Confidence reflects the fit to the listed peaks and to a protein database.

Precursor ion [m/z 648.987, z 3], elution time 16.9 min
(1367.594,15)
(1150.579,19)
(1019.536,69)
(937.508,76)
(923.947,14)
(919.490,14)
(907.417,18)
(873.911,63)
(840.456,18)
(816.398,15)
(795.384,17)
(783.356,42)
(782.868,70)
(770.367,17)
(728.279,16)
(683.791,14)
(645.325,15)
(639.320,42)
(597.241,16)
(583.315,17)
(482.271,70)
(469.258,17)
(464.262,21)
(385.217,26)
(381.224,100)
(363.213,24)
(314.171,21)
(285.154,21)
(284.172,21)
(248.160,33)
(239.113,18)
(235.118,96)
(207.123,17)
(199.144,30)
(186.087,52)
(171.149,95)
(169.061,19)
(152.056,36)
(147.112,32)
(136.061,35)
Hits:
  VVDASWHMPAAQRDPHK (90%)
Chemical formula: C85H129N27O24S
Bond coverage: 7 of 16
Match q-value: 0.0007
Taxon: Caulobacter vibrioides
Precursor neutral mass: 1943.939 Da
Order not shown by the fragments: A4-H7, P9-D14
Peak labels:
m/z 147.112: y1
m/z 171.149: a2
m/z 199.144: b2
m/z 207.123: int. PH-CO
m/z 235.118: int. PH
m/z 284.172: y2
m/z 314.171: b3
m/z 363.213: y3-H2O
m/z 381.224: y3
m/z 639.320: int. PAAQRD
m/z 782.868: b14(2+)
m/z 795.384: b7
m/z 816.398: y14(2+)
m/z 873.911: y15(2+)
m/z 1019.536: y9
m/z 1150.579: y10

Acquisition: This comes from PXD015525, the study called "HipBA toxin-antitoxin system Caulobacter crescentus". Origin (species): Caulobacter vibrioides NA1000. The study examines three hipBA toxin-antitoxin modules in Caulobacter crescentus and their role in antibiotic persistence and phosphorylation of aminoacyl-tRNA synthetases. These runs are an initial phosphoproteome of unstressed wild-type NA1000 in exponential growth, analysed as strong cation exchange fractions enriched for phosphopeptides. The sample: strain: NA1000; material: cells; genotype: wild type; time: exponential phase; medium: PYE; extract: SCX fraction, IMAC phosphopeptide enrichment. Proteolytic enzyme: trypsin. Run on Q Exactive, fragmented with HCD.